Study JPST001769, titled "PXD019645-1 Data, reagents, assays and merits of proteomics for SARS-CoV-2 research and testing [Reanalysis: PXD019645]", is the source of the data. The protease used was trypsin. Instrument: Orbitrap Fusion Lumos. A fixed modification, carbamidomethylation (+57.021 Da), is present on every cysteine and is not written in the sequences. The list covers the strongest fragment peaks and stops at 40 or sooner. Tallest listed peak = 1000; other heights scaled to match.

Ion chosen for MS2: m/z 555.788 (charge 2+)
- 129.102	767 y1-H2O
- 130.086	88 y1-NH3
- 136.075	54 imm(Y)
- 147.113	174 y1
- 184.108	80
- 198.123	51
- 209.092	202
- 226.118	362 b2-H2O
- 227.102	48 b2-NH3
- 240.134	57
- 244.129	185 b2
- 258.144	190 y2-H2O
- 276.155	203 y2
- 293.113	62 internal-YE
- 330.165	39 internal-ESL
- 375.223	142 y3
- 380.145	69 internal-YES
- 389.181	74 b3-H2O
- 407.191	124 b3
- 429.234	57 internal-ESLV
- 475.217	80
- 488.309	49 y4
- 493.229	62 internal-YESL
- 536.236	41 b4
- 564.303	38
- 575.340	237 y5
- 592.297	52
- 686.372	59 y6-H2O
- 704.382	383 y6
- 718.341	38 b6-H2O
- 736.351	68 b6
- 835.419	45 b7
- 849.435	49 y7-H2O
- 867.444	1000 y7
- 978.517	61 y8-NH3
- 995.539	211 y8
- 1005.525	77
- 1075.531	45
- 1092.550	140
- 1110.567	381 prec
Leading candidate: DKYESLVEK
Match confidence: 99%
Other possibilities: n/a
Molecular formula: C49H79N11O18
Theoretical neutral mass: 1109.5605 Da
Intensity explained: 87%
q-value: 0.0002
Residues whose order the peaks leave open: none